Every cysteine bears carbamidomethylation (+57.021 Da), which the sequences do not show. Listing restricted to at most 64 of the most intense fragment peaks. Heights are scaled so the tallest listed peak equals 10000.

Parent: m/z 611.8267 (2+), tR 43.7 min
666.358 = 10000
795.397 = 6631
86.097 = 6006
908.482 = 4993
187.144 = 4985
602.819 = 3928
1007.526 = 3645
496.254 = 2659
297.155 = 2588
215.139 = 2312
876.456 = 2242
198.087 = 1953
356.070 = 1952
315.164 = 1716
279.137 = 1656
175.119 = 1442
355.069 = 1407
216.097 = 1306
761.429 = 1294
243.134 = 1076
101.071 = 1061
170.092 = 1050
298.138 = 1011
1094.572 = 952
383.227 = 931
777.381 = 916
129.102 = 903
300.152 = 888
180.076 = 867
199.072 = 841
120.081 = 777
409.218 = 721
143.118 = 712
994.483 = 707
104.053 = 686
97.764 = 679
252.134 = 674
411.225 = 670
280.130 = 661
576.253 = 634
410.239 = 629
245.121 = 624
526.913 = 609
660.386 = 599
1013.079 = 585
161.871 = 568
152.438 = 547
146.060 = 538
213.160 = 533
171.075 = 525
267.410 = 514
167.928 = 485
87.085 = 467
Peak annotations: L/I immonium (86.097), a1 (101.071), F immonium (120.081), y1 (175.119), b2-H2O (198.087), b2-NH3 (199.072), int(VL) (213.160), int(LE-CO) (215.139), b2 (216.097), int(LE) (243.134), y2-NH3 (245.121), b3-H2O (297.155), b3-NH3 (298.138), int(LEG) (300.152), b3 (315.164), y3 (409.218), b4-H2O (410.239), b4-NH3 (411.225), y4 (496.254), parent-H2O(2+) (602.819), y6 (666.358), y7-H2O (777.381), y7 (795.397), y8 (908.482), y10 (1094.572)
Peptide call: QSVLEGLSFSR
Match confidence: 99%
Modifications: none
Molecular formula: C53H87N15O18
Bonds covered: 8 of 10
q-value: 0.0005
From protein: Constitutive coactivator of PPAR-gamma-like protein 1 (FAM120A, Q9NZB2)
Residues: 840-850
Organism: Homo sapiens
Measured neutral mass: 1221.639 Da

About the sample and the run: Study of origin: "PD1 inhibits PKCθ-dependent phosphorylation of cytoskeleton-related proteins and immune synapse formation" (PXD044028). Sample: Homo sapiens. Recorded for this sample: material: primary CD4 T cells; extract: anti-PKCθ immunoprecipitation. Digestion protease: trypsin.